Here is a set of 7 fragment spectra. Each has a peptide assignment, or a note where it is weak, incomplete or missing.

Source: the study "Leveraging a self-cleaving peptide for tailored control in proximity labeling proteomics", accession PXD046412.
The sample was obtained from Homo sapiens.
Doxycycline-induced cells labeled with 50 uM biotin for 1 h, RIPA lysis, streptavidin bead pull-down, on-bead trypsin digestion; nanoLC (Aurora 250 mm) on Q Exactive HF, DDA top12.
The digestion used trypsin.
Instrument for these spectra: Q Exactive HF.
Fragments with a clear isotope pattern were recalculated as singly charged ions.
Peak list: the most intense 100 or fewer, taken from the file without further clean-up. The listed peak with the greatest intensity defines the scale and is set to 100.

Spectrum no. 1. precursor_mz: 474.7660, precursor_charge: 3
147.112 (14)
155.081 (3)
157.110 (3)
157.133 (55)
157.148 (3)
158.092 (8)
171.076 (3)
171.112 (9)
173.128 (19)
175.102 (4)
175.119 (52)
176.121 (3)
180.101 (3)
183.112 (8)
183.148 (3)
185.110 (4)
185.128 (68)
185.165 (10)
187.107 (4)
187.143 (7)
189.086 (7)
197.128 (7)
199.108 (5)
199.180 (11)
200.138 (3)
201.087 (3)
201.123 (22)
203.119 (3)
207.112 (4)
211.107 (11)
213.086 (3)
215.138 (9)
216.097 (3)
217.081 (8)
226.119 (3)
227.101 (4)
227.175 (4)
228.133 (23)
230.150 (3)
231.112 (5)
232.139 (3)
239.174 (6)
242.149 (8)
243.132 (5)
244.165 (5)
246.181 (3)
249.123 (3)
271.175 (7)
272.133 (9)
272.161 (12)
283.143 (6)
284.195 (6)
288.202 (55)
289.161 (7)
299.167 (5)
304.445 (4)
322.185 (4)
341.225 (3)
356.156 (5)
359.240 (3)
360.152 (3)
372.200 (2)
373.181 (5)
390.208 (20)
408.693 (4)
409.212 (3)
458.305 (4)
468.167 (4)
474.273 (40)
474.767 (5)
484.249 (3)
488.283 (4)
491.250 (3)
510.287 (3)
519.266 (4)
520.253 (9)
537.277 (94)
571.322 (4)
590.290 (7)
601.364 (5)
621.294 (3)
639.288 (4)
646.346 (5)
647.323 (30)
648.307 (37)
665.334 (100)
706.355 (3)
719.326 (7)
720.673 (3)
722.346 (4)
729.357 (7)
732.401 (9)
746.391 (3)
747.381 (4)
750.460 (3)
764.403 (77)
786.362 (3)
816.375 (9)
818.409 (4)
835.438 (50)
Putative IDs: unassigned

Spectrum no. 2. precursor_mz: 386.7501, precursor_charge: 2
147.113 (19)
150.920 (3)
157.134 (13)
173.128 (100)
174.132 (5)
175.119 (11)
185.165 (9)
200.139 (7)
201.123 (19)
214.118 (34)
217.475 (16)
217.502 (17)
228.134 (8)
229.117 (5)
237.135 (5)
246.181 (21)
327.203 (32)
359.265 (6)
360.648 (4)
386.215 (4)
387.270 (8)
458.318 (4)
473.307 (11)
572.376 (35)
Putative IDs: no peptide assigned

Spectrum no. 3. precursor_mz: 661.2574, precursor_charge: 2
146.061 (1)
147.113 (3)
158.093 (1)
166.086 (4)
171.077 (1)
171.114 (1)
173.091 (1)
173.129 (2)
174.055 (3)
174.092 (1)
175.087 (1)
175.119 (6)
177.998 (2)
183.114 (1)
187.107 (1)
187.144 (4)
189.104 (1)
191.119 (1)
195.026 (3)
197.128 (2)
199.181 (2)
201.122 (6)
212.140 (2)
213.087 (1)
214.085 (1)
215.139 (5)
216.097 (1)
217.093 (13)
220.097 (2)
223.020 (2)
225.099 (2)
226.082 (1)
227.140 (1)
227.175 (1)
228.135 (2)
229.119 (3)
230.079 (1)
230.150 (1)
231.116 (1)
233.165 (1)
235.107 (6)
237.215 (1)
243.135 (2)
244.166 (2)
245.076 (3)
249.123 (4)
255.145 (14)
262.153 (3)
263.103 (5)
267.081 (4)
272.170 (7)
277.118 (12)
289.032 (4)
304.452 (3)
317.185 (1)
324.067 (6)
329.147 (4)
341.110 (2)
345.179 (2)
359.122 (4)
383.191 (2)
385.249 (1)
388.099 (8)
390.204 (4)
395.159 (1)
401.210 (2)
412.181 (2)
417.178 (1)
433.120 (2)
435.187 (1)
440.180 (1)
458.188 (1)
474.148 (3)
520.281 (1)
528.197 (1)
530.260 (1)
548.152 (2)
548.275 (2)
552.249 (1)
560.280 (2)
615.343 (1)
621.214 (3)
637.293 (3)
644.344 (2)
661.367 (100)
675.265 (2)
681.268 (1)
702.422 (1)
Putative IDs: none found

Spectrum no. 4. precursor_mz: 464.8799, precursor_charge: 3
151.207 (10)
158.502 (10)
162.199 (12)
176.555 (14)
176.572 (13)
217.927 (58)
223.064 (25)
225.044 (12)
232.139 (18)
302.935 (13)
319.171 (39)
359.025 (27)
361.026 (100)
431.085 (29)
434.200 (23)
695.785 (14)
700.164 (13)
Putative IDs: {"LKDEETNEDSGR": "high"}
Theoretical neutral mass: 1391.6165 Da | Precursor error: +1.0 ppm | From protein: Erbin (ERBIN, Q96RT1) | Species: Homo sapiens
Explained peaks: y2 = 232.14, y3 = 319.17, y4 = 434.20

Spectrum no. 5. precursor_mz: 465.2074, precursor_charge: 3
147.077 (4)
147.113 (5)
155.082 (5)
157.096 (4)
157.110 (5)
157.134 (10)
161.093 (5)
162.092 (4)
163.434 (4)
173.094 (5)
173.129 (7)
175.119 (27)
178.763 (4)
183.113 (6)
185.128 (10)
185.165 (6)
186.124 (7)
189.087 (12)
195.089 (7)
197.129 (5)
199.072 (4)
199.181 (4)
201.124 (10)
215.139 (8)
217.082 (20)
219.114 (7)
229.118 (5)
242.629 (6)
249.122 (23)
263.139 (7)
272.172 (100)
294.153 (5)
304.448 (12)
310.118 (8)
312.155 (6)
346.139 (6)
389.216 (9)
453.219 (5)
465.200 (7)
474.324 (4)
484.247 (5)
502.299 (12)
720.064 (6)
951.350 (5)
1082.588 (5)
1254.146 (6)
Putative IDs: no reliable match

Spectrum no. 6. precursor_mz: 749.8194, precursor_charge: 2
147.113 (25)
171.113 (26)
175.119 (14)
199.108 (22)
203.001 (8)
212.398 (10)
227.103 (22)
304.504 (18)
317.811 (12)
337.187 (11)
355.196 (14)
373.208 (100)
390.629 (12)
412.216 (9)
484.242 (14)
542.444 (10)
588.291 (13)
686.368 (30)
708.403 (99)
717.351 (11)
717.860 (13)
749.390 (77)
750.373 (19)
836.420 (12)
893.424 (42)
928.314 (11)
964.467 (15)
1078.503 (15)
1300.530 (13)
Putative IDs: unassigned

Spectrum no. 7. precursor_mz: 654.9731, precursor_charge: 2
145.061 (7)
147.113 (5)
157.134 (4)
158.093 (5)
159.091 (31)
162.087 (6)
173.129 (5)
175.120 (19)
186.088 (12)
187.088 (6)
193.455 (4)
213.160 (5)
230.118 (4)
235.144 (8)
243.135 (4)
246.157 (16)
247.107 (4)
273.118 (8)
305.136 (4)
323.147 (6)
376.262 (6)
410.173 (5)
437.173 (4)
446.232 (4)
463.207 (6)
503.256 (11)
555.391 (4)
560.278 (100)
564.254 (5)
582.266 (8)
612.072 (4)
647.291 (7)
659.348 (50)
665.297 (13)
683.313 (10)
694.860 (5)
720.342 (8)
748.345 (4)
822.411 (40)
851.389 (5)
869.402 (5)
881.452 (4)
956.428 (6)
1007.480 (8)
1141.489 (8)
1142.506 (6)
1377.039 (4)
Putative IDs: unidentified